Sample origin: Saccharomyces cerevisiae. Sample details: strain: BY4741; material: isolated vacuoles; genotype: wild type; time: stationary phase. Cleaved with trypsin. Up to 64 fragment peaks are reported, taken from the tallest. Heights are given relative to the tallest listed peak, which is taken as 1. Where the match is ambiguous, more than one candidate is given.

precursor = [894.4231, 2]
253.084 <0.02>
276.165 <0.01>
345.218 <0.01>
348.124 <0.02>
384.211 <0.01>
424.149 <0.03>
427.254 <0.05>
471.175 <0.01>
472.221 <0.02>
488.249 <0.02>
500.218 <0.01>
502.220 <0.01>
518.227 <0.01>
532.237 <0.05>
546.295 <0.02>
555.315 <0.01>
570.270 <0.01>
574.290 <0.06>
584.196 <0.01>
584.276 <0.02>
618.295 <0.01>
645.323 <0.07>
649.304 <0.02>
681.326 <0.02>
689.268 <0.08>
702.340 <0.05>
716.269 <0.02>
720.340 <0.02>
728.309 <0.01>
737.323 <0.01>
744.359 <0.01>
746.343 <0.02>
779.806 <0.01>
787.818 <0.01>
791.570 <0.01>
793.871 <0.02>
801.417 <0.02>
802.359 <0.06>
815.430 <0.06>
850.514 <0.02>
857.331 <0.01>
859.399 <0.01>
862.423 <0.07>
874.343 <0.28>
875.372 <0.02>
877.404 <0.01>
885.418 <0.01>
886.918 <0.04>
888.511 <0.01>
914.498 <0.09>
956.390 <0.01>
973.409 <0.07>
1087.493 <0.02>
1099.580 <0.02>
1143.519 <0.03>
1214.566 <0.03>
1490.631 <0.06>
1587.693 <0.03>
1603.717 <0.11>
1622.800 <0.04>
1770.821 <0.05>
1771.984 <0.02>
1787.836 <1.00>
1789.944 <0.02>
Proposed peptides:
1. ALLEM[Oxidation]AGLVGQHQGGGSM[Oxidation] (99%)
Formula: C73H122N22O26S2
Mass error: -1.4 ppm
Share of listed intensity explained: 76%
Protein match: Restriction of telomere capping protein 5 (RTC5, Q12108)
Taxon: Saccharomyces cerevisiae
Order not shown by the fragments: A1-L2, G10-Q11, H12-Q13
Assignments: 1787.836 precursor, 874.343 y9, 1603.717 y16, 914.498 b9, 689.268 y7, 973.409 y10, 862.423 precursor-CH4SO++, 645.323 b6, 815.430 b8, 802.359 y16++, 1490.631 y15, 574.290 b5, 427.254 b4, 702.340 b7, 1622.800 b17, 1143.519 y12, 1214.566 y13, 424.149 y5, 1099.580 b11, 546.295 a5, 253.084 y2, 348.124 int EM[Oxidation]A, 885.418 precursor-H2O++, 956.390 y10-NH3